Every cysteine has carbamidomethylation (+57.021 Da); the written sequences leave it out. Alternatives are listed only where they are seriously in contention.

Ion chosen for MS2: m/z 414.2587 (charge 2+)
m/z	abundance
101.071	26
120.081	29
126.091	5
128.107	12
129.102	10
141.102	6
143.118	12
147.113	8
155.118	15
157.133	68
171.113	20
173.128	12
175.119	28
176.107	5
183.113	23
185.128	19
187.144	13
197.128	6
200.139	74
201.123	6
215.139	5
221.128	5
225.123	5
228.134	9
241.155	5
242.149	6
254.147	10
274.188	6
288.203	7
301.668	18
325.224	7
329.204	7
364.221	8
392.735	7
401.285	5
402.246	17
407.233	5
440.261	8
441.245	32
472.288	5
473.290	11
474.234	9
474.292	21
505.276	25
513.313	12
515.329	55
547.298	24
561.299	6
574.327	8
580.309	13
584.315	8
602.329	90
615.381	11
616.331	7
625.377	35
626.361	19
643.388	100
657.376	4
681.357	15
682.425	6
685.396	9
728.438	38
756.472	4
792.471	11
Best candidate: ALQLQVR 99%
Modifications: none | Error: +0.4 ppm | Backbone bonds with an ion: 6 of 6 | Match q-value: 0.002 | Measured neutral mass: 826.503 Da | Order not fixed by the main ion series: none
Peaks accounted for:
- imm(Q), 101.07
- a2, 157.13
- y1, 175.12
- b2, 185.13
- y2, 274.19
- y3, 402.25
- y4, 515.33
- y5-NH3, 626.36
- y5, 643.39
- y6, 756.47

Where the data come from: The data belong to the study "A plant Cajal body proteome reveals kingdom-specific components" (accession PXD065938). The specimen is from Nicotiana benthamiana. Conditions of this sample: material: leaf nuclear fractions and isolated Cajal bodies; extract: fluorescence-activated sorted nuclei and particles, crosslink reversed; method: label-free, Orbitrap Exploris 480, top20 HCD; pooled peak list. Enzyme used for proteolysis: trypsin. Fragment m/z values are singly charged equivalents where a charge could be assigned, and as recorded otherwise.